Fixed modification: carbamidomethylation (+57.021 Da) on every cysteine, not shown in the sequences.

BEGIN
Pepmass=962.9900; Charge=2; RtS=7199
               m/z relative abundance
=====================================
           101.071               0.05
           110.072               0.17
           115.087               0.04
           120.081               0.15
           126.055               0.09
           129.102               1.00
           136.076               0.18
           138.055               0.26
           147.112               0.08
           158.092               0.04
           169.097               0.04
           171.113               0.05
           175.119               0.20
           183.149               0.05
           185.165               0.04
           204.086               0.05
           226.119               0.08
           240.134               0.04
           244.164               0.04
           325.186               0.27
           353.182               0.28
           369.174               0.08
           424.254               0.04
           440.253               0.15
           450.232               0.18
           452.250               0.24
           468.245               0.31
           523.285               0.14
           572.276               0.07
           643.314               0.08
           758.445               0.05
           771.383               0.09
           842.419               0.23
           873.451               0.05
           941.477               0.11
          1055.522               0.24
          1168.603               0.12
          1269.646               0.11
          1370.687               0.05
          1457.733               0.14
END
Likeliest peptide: [Gln->pyro-Glu]-QEKVSTTLNVAQAYYAR 0.99
Theoretical neutral mass: 1923.9690 Da
Error: -1.9 ppm
Source protein: Unconventional myosin-Ib (MYO1B, O43795)
Location: 333-349
Taxon: Homo sapiens
Precursor neutral mass: 1923.965 Da
Stretches of unproven order: Q1-K3, Y14-A16
Explained peaks:
m/z 468.245: b4
m/z 1055.522: y9
m/z 842.419: y7
m/z 175.119: y1
m/z 136.076: imm(Y)
m/z 450.232: b4-H2O
m/z 1457.733: y13
m/z 1168.603: y10
m/z 1269.646: y11
m/z 941.477: y8
m/z 771.383: y6
m/z 369.174: b3
m/z 643.314: y5
m/z 572.276: y4
m/z 101.071: imm(Q)
m/z 1370.687: y12
m/z 158.092: y1-NH3

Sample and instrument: The sample was obtained from Homo sapiens. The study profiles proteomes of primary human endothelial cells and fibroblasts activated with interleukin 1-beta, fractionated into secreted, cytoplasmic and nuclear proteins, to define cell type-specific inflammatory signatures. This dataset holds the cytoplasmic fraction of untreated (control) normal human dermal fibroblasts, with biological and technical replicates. For digestion, trypsin was used. Fragmentation was done with HCD.